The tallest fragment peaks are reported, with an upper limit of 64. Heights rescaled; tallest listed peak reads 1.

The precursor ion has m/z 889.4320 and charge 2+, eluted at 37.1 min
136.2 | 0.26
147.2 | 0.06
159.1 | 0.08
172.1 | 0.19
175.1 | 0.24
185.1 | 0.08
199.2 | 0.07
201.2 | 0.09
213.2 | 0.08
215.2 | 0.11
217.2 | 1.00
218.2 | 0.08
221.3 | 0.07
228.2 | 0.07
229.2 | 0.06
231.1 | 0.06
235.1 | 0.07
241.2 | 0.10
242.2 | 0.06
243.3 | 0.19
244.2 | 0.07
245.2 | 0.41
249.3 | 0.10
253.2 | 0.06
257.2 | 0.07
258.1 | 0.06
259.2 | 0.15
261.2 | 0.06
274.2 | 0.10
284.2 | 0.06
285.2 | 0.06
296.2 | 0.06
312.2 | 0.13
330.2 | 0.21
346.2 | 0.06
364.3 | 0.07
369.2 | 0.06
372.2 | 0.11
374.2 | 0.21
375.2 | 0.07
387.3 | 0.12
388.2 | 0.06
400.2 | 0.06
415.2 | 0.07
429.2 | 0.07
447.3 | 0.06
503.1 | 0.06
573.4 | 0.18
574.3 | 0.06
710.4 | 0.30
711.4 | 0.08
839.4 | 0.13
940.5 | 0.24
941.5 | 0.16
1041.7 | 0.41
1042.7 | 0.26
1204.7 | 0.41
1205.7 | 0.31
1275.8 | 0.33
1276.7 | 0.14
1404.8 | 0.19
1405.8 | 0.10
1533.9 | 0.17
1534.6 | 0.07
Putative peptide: MLEEAYTTEHWLVR
Match probability: 0.99
Elemental formula: C80H120N20O24S
Theoretical neutral mass: 1776.8505 Da
Error: -0.6 ppm
Bonds covered: 12 of 13
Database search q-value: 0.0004
Termini: one end was not made by the enzyme
Assigned peaks: {"immonium Y": 136.2, "immonium W": 159.1, "y1": 175.1, "a2": 217.2, "b2-17": 228.2, "b2": 245.2, "y2-17": 257.2, "y2": 274.2, "a3": 346.2, "y3-18": 369.2, "b3": 374.2, "b3 M+1": 375.2, "y3": 387.3, "b4": 503.1, "y4": 573.4, "y5": 710.4, "y5 M+1": 711.4, "y6": 839.4, "y7": 940.5, "y7 M+1": 941.5, "y8": 1041.7, "y8 M+1": 1042.7, "y9": 1204.7, "y9 M+1": 1205.7, "y10": 1275.8, "y10 M+1": 1276.7, "y11": 1404.8, "y11 M+1": 1405.8, "y12": 1533.9}

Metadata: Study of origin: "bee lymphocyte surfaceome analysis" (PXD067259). The material is from Apis mellifera. The sample: material: hemocytes; extract: cell-surface tryptic shaving peptides. Proteins were cut into peptides with trypsin. The spectra come from Orbitrap Exploris 240, and fragmentation was by HCD. Expect fragment mass errors of up to 0.5 m/z.